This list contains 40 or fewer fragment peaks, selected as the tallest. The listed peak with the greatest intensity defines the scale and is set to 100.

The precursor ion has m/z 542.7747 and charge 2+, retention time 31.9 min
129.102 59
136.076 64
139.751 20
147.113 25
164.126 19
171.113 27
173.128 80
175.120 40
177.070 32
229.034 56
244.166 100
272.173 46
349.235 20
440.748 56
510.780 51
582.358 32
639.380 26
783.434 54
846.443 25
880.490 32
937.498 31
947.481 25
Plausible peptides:
* M[Oxidation]GPGSGPGALPK 0.99
Formula: C46H77N13O15S | Monoisotopic mass: 1083.5383 Da | Precursor mass error: -3.2 ppm | Bonds covered: 7 of 11 | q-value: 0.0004 | Protein: Protein bassoon (BSN, Q9UPA5) | Residues: 420-431 | Species: Homo sapiens | Order not fixed by the main ion series: G4-S5, P7-L10
Peak assignments:
129.10 y1-H2O
147.11 y1
177.07 a2
244.17 y2
440.75 y10++
510.78 prec-CH4SO++
582.36 y6
639.38 y7
783.43 y9
880.49 y10
937.50 y11

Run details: The sample under study is from Homo sapiens. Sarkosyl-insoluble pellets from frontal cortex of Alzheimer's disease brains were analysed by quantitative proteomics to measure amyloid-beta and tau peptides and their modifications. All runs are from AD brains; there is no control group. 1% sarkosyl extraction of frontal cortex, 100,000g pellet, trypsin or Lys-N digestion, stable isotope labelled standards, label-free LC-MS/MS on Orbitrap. Experimental condition: material: frontal cortex; clinical group: Alzheimer's disease. Digestion: trypsin. Peptides were fragmented with HCD and the spectra were recorded on Orbitrap Eclipse.